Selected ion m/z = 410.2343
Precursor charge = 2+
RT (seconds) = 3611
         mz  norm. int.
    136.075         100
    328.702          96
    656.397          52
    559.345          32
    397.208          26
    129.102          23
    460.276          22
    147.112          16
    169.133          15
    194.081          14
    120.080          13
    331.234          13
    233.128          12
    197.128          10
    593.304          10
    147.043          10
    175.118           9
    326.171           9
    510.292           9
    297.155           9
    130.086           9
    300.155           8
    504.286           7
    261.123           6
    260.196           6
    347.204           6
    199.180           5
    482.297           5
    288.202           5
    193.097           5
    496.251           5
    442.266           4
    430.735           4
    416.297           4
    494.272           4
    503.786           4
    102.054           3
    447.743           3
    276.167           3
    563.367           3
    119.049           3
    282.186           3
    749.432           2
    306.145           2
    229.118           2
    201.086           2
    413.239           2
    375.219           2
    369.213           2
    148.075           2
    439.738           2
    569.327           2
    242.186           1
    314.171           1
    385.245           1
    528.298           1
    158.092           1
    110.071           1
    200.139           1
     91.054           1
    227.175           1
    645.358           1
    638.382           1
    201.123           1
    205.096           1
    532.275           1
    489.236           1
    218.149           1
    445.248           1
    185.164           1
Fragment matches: imm(E) 102.054, y1-H2O 129.102, y1-NH3 130.086, imm(Y) 136.075, y1 147.112, PV-CO internal 169.133, PV internal 197.128, EA internal 201.086, VE-CO internal 201.123, VE internal 229.118, a2 233.128, y2-H2O 242.186, y2 260.196, b2 261.123, VEA internal 300.155, EAL internal 314.171, PVE internal 326.171, y6^2 328.702, y3 331.234, PVEA internal 397.208, VEAL internal 413.239, y4-H2O 442.266, y4 460.276, b4 489.236, PVEAL internal 510.292, y5 559.345, y6-H2O 638.382, y6 656.397
Likeliest peptide: YPVEALK
Probability correct: 0.99
Alternative assignments: nothing close
Intensity explained: 75%; Bond coverage: 6 of 6; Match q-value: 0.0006; Residues whose order the peaks leave open: none

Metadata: Anaerobic cultures treated 4 h with 50 µM urolithin M6 or DMSO; cells pelleted, PBS-washed, sonicated in Tris/NaCl lysis buffer with protease inhibitors; soluble proteins analysed by untargeted LC-MS/MS on an Orbitrap Fusion. Conditions of this sample: material: cell lysate; treatment: vehicle (DMSO); time: 4 h. The protease used was trypsin. Instrument = Orbitrap Fusion.